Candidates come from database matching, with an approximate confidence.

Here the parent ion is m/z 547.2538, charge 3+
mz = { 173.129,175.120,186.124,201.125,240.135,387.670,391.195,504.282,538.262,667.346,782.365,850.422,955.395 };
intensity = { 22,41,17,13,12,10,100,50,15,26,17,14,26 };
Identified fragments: y1 175.120, y3 391.195, y4 504.282, y5 667.346, y6 782.365, b8-H2O 955.395, int. IS-CO 173.129, int. IS 201.125
Top candidate: EEIKQDDDYISER [90%]
Molecular formula: C68H106N18O29
Error: +1.4 ppm
Matched intensity: 81%
Cleavages seen: 5 of 12
Measured neutral mass: 1638.740 Da
Residues the ladder does not order: E1-D7, S11-E12

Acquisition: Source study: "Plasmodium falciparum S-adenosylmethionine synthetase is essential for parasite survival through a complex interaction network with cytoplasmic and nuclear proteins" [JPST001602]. The protein sample was treated with trypsin for digestion. Fragmentation used: HCD.